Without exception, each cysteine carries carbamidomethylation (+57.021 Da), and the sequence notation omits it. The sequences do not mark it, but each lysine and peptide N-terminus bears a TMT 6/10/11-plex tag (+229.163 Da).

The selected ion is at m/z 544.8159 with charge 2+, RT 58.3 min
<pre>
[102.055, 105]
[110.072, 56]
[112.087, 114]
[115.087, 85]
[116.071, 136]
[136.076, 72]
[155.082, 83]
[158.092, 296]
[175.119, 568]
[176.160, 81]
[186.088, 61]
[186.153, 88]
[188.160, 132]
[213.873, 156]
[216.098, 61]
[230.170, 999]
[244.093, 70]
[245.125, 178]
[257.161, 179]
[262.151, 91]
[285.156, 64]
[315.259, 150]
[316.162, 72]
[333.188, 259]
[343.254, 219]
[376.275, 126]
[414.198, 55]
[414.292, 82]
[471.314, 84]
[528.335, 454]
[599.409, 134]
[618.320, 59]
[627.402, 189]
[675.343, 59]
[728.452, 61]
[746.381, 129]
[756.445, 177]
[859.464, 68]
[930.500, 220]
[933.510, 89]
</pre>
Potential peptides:
  LAGGVEASR (prob. 0.99)
Mods: only the fixed ones | Precursor mass error: -1.5 ppm | Intensity explained: 72% | Neutral mass: 1087.617 Da | Order not shown by the fragments: none
Annotated peaks:
<pre>
[102.055, 105] imm E
[110.072, 56] ?
[112.087, 114] imm R-NH3
[115.087, 85] ?
[116.071, 136] ?
[136.076, 72] ?
[155.082, 83] ?
[158.092, 296] y1-NH3
[175.119, 568] y1
[176.160, 81] ?
[186.088, 61] AGG internal
[186.153, 88] ?
[188.160, 132] ?
[213.873, 156] ?
[216.098, 61] ?
[230.170, 999] whole tag
[244.093, 70] ?
[245.125, 178] y2-NH3
[257.161, 179] ?
[262.151, 91] y2
[285.156, 64] AGGV internal
[315.259, 150] a1
[316.162, 72] y3-NH3
[333.188, 259] y3
[343.254, 219] b1
[376.275, 126] ?
[414.198, 55] ?
[414.292, 82] b2
[471.314, 84] b3
[528.335, 454] b4
[599.409, 134] a5
[618.320, 59] y6
[627.402, 189] b5
[675.343, 59] y7
[728.452, 61] a6
[746.381, 129] y8
[756.445, 177] b6
[859.464, 68] ?
[930.500, 220] ?
[933.510, 89] ?
</pre>

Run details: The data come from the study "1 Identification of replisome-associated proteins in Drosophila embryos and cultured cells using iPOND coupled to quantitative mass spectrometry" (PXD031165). Sample from Drosophila melanogaster. EdU pulse (about 10 min) or thymidine chase (30 min), formaldehyde fixation, click biotinylation, streptavidin capture; trypsin digestion, TMT10plex labelling, MudPIT LC-MS/MS on Exploris 480 (embryos) or Q Exactive HF (S2 cells), Proteome Discoverer search results. The sample: material: whole embryos; time: 3-5 h after egg laying (post-MZT); extract: iPOND streptavidin pull-down of EdU-labelled nascent chromatin; multiplexed conditions: EdU pulse and thymidine chase replicates. Proteolysis was carried out with trypsin. Acquired with HCD fragmentation.